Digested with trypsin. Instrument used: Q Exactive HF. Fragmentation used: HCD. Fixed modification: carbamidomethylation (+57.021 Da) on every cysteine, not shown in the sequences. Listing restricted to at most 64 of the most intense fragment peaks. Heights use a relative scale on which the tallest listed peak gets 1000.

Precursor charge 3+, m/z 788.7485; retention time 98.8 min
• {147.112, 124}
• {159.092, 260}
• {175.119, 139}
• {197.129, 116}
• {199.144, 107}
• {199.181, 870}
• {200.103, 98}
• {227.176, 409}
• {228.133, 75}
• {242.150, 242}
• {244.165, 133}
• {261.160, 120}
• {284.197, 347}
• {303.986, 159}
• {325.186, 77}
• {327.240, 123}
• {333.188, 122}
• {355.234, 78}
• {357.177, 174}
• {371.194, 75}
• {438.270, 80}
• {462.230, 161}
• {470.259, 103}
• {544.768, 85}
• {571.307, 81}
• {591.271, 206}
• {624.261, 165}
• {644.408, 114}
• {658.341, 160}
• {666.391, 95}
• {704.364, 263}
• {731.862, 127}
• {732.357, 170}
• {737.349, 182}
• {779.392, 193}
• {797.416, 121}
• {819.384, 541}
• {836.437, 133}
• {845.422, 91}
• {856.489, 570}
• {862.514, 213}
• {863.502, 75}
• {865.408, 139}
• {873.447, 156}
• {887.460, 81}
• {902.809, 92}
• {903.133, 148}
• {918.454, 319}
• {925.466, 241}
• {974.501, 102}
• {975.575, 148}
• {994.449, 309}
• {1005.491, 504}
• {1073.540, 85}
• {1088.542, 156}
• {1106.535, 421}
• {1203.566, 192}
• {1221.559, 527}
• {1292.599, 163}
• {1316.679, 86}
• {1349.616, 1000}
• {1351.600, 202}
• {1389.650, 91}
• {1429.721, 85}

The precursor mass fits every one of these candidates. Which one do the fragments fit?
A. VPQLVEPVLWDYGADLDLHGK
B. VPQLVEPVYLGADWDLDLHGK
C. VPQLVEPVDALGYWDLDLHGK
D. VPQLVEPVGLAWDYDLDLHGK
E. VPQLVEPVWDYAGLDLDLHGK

A = VPQLVEPVLWDYGADLDLHGK.

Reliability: very high
Fragment annotation: [(147.112, "y1"), (159.092, "imm. W"), (197.129, "b2"), (325.186, "b3"), (333.188, "y6-17^2+"), (438.270, "b4"), (544.768, "y10^2+"), (666.391, "b6"), (779.392, "y7-18"), (797.416, "y7"), (862.514, "b8"), (925.466, "y9"), (975.575, "b9"), (1088.542, "y10"), (1203.566, "y11"), (1389.650, "y12")]